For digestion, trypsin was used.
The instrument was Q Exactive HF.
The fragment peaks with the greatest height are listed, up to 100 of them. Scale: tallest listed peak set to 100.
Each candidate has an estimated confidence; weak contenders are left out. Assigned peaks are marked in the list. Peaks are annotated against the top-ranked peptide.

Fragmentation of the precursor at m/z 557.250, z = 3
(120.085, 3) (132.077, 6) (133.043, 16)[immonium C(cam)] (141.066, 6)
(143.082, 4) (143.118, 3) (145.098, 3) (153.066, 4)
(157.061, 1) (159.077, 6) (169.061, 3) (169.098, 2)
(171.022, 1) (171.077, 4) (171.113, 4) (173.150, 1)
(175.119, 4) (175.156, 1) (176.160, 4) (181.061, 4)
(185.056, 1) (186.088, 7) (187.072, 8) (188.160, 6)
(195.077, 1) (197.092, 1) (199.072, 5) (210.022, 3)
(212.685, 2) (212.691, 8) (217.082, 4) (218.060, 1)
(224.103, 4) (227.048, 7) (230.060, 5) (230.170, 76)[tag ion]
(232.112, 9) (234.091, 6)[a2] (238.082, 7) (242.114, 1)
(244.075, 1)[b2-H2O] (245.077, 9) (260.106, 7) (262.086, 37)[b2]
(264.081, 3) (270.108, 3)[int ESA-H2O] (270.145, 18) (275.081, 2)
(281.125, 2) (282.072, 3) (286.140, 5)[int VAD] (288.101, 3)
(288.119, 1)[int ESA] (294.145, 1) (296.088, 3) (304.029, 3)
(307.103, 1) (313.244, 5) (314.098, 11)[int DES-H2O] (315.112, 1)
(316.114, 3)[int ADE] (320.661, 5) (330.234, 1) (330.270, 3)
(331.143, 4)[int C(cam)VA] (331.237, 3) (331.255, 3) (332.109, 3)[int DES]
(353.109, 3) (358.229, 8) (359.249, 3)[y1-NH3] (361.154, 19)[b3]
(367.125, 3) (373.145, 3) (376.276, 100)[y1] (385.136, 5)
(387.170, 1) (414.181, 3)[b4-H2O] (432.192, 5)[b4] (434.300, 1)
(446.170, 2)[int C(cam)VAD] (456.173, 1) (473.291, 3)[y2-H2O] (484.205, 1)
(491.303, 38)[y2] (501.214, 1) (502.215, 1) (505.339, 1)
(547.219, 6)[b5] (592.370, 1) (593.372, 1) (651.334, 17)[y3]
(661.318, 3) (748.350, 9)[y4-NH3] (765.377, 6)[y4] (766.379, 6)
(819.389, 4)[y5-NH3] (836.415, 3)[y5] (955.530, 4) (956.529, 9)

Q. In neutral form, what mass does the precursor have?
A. The expression (m/z − 1.00728) × 3 evaluates to 1668.728 Da.

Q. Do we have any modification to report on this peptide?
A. Yes, list carbamidomethylation on C2, carbamidomethylation on C11 and a TMT 6/10/11-plex tag on K13.

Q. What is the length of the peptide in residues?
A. 13 residues in total.

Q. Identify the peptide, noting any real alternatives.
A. TC(cam)VADESAANC(cam)DK(tmt)
Estimated probability: 99%

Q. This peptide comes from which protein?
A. Albumin (Alb, P07724), residues 76 to 88.

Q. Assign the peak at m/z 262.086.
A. The signal at m/z 262.086 corresponds to b2, namely the first 2 residues (TC), charge 1+.

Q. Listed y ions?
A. y1, y2, y3, y4 and y5.